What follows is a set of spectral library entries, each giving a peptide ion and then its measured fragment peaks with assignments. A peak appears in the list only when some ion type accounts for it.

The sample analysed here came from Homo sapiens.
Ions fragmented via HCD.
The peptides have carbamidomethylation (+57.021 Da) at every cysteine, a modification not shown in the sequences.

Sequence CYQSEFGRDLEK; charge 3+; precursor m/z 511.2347
101.07 ... 25 [Imm-Q]
102.06 ... 19 [Imm-E]
120.08 ... 47 [Imm-F]
129.10 ... 62 [y(1)-18]
130.09 ... 61 [y(1)-17]
133.04 ... 47 [a(1)]
136.08 ... 96 [Imm-Y]
147.11 ... 62 [y(1)]
205.10 ... 13 [internal FG]
258.15 ... 18 [y(2)-18]
276.16 ... 11 [y(2)]
296.11 ... 100 [a(2)]
324.10 ... 15 [b(2)]
389.24 ... 13 [y(3)]
432.73 ... 18 [y(7)(2+)]
497.25 ... 5 [y(8)(2+)]
505.23 ... 13 [prec-18(3+)]
540.77 ... 51 [y(9)(2+)]
563.22 ... 6 [b(9)-18(2+)]
595.80 ... 31 [y(10)-18(2+)]
596.29 ... 76 [y(10)-17(2+)]
604.80 ... 28 [y(10)(2+)]
686.33 ... 21 [y(11)(2+)]
717.39 ... 10 [y(6)]
864.45 ... 13 [y(7)]
993.49 ... 5 [y(8)]
1063.49 ... 5 [y(9)-17]
1080.53 ... 21 [y(9)]
P(correct): 99%

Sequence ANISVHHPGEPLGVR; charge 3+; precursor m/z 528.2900
110.07 ... 15 [Imm-H]
155.08 ... 3 [internal PG]
158.09 ... 4 [a(2)]
169.06 ... 15 [b(2)-17]
175.12 ... 6 [y(1)]
186.09 ... 49 [b(2)]
235.12 ... 4 [internal HP]
237.14 ... 3 [internal VH]
247.13 ... 4 [internal HH-28]
271.18 ... 9 [y(5)(2+)]
275.13 ... 14 [internal HH]
284.12 ... 6 [internal PGE]
299.17 ... 3 [b(3)]
306.16 ... 7 [internal SVH-18]
324.17 ... 17 [internal SVH]
331.21 ... 5 [y(3)]
368.19 ... 2 [b(4)-18]
369.18 ... 3 [b(4)-17]
374.19 ... 5 [internal VHH]
412.74 ... 15 [y(8)(2+)]
437.25 ... 4 [internal ISVH]
444.29 ... 4 [y(4)]
461.23 ... 11 [internal SVHH]
466.60 ... 2 [y(13)(3+)]
472.26 ... 9 [y(9)-18(2+)]
481.27 ... 11 [y(9)(2+)]
522.61 ... 4 [prec-17(3+)]
524.32 ... 2 [y(5)-17]
541.35 ... 36 [y(5)]
549.80 ... 13 [y(10)(2+)]
599.33 ... 5 [y(11)(2+)]
605.31 ... 2 [b(6)-17]
622.34 ... 3 [b(6)]
642.85 ... 35 [y(12)(2+)]
670.39 ... 4 [y(6)]
690.38 ... 2 [y(13)-18(2+)]
699.39 ... 15 [y(13)(2+)]
727.41 ... 13 [y(7)]
731.39 ... 3 [a(7)]
742.36 ... 3 [b(7)-17]
756.41 ... 3 [y(14)(2+)]
756.91 ... 3 [y(14)(2+) M+1]
759.39 ... 3 [b(7)]
807.45 ... 2 [y(8)-17]
824.46 ... 100 [y(8)]
961.52 ... 22 [y(9)]
P(correct): 99%

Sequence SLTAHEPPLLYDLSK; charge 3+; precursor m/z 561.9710
102.06 ... 11 [Imm-E]
110.07 ... 27 [Imm-H]
129.10 ... 59 [y(1)-18]
130.09 ... 11 [y(1)-17]
136.08 ... 34 [Imm-Y]
147.11 ... 32 [y(1)]
173.13 ... 100 [a(2)]
201.12 ... 29 [b(2)]
215.14 ... 29 [internal LT]
234.14 ... 12 [y(2)]
267.11 ... 10 [internal HE]
310.15 ... 22 [internal TAH]
347.23 ... 11 [y(3)]
359.68 ... 11 [b(7)-18(2+)]
417.21 ... 10 [b(8)(2+)]
439.19 ... 26 [internal TAHE]
462.26 ... 7 [y(4)]
607.30 ... 9 [y(5)-18]
625.32 ... 50 [y(5)]
639.31 ... 12 [b(6)]
736.36 ... 26 [b(7)]
738.40 ... 43 [y(6)]
946.50 ... 11 [b(9)]
948.52 ... 13 [y(8)]
1045.59 ... 40 [y(9)]
P(correct): 99%

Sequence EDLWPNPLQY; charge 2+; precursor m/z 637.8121
101.07 ... 38 [Imm-Q]
102.06 ... 16 [a(1)]
136.08 ... 100 [Imm-Y]
159.09 ... 93 [Imm-W]
182.08 ... 53 [y(1)]
183.15 ... 29 [internal PL-28]
201.12 ... 71 [internal DL-28]
211.15 ... 23 [internal PL]
212.10 ... 74 [internal PN]
217.08 ... 43 [a(2)]
227.07 ... 11 [b(2)-18]
229.12 ... 13 [internal DL]
242.15 ... 13 [internal LQ]
245.08 ... 66 [b(2)]
292.13 ... 67 [y(2)-18]
293.11 ... 58 [y(2)-17]
309.16 ... 13 [internal PNP]
310.14 ... 16 [y(2)]
330.17 ... 26 [a(3)]
339.20 ... 47 [internal PLQ]
340.15 ... 13 [b(3)-18]
358.16 ... 56 [b(3)]
405.21 ... 11 [y(3)-18]
422.24 ... 10 [internal PNPL]
516.24 ... 9 [a(4)]
520.28 ... 28 [y(4)]
526.23 ... 10 [b(4)-18]
544.24 ... 31 [b(4)]
550.30 ... 10 [internal PNPLQ]
731.37 ... 11 [y(6)]
P(correct): 99%

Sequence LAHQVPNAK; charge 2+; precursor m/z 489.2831
110.07 ... 40 [Imm-H]
129.10 ... 22 [y(1)-18]
130.09 ... 12 [y(1)-17]
147.11 ... 18 [y(1)]
157.13 ... 8 [a(2)]
185.13 ... 4 [b(2)]
209.10 ... 10 [internal AH]
212.10 ... 8 [internal PN]
218.15 ... 11 [y(2)]
266.13 ... 15 [internal HQ]
283.14 ... 6 [internal PNA]
304.18 ... 7 [b(3)-18]
322.19 ... 25 [b(3)]
332.19 ... 4 [y(3)]
337.16 ... 4 [internal AHQ]
365.19 ... 10 [internal HQV]
388.71 ... 3 [y(7)-17(2+)]
397.22 ... 100 [y(7)(2+)]
412.22 ... 7 [y(4)-17]
429.25 ... 58 [y(4)]
432.74 ... 22 [y(8)(2+)]
436.23 ... 5 [internal AHQV]
450.25 ... 15 [b(4)]
480.27 ... 5 [prec-18(2+)]
480.77 ... 5 [prec-17(2+)]
521.32 ... 4 [a(5)]
528.32 ... 25 [y(5)]
549.32 ... 22 [b(5)]
639.35 ... 16 [y(6)-17]
656.38 ... 31 [y(6)]
760.41 ... 4 [b(7)]
793.44 ... 10 [y(7)]
831.45 ... 4 [b(8)]
P(correct): 99%